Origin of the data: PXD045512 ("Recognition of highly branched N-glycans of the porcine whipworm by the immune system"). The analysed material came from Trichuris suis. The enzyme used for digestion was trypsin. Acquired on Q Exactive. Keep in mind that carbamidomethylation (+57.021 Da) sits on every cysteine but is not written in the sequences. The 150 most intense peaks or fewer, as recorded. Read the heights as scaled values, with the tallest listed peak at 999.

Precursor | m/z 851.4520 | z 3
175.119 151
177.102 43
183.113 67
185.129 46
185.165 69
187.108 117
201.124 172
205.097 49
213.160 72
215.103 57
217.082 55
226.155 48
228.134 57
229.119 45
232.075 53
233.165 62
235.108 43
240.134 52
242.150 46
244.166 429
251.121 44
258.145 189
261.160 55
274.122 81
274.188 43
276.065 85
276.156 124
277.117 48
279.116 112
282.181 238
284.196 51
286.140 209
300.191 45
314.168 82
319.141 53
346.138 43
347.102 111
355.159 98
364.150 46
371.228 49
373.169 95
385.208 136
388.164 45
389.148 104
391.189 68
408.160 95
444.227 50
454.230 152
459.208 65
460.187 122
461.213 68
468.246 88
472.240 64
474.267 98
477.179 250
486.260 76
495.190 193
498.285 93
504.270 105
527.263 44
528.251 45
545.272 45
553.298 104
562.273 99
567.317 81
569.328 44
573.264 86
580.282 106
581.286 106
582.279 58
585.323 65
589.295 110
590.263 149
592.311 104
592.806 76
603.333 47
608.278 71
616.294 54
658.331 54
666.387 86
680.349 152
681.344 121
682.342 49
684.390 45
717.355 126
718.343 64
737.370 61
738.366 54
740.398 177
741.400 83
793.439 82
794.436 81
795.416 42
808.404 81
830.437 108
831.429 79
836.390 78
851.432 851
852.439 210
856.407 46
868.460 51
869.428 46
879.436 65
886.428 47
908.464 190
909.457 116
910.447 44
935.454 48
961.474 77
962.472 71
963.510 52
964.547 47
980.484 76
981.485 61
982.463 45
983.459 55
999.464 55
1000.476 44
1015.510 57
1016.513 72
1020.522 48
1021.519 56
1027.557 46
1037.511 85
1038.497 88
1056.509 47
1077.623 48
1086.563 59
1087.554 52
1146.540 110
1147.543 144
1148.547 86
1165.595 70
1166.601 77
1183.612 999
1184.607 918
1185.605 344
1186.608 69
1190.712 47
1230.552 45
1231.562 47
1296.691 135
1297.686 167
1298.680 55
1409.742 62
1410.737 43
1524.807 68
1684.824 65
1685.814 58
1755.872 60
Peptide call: LSVADVVLACN(deam)LLPAFQHVLDEK
Probability correct: 0.95
Theoretical neutral mass: 2551.3356 Da | Error: -0.6 ppm | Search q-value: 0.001 | Protein: eEF-1B gamma (M513_09220, A0A085LY45) | Protein positions: 148-170 | Species: Trichuris suis | Neutral mass: 2551.334 Da | Order not shown by the fragments: L1-S2, N11-L12, E22-K23
Assigned peaks: 183.113 -> b2-H2O, 201.124 -> b2, 258.145 -> y2-H2O, 276.156 -> y2, 282.181 -> b3-H2O, 284.196 -> int. VLA, 286.140 -> int. VAD, 300.191 -> b3, 347.102 -> int. ACN(deam), 371.228 -> b4, 373.169 -> y3-H2O, 385.208 -> int. VADV, 389.148 -> int. CN(deam)L, 391.189 -> y3, 444.227 -> int. VLAC, 460.187 -> int. LACN(deam), 468.246 -> b5-H2O, 486.260 -> b5, 504.270 -> y4, 567.317 -> b6-H2O, 581.286 -> int. PAFQH, 585.323 -> b6, 592.311 -> y10^2, 603.333 -> y5, 666.387 -> b7-H2O, 680.349 -> int. PAFQHV, 684.390 -> b7, 740.398 -> y6, 741.400 -> y6 iso1, 868.460 -> y7, 869.428 -> y15-H2O^2, 1015.510 -> y8, 1016.513 -> b19-NH3^2, 1086.563 -> y9, 1165.595 -> y10-H2O, 1166.601 -> y10-NH3, 1183.612 -> y10, 1184.607 -> y10 iso1, 1185.605 -> y10 iso2, 1186.608 -> y10 iso3, 1296.691 -> y11, 1297.686 -> y11 iso1, 1298.680 -> y11 iso2, 1524.807 -> y13, 1684.824 -> y14, 1685.814 -> y14 iso1, 1755.872 -> y15